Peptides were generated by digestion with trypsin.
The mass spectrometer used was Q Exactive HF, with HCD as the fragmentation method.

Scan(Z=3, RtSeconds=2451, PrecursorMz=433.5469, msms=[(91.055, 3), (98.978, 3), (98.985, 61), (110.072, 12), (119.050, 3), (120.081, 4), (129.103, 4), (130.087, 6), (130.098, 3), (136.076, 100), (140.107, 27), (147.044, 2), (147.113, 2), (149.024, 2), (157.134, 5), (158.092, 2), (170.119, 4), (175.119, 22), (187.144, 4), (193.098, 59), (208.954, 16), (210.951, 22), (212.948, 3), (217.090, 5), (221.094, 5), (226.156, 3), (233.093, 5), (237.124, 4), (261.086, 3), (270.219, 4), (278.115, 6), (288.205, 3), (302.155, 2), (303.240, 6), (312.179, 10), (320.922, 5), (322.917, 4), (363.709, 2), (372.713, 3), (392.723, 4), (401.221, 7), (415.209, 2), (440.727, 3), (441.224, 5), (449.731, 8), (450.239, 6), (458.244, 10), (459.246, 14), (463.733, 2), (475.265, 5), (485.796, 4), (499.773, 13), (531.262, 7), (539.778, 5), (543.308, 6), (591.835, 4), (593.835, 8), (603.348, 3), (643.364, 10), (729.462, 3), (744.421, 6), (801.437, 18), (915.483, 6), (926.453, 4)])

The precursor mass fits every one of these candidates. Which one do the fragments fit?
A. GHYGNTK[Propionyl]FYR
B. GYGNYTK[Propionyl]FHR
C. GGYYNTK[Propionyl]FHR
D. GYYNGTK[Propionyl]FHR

Answer D: GYYNGTK[Propionyl]FHR.

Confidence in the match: probable
Peak labels:
  136.076 imm(Y)
  193.098 a2
  175.119 y1
  801.437 y6
  459.246 y3
  110.072 imm(H)
  643.364 y4
  312.179 y2
  458.244 y7^2
  449.731 y7-NH3^2
  401.221 y6^2
  531.262 y8-NH3^2
  915.483 y7
  744.421 y5
  278.115 internal-YN
  539.778 y8^2
  221.094 b2
  120.081 imm(F)
  372.713 y5^2
  158.092 y1-NH3
  363.709 y5-H2O^2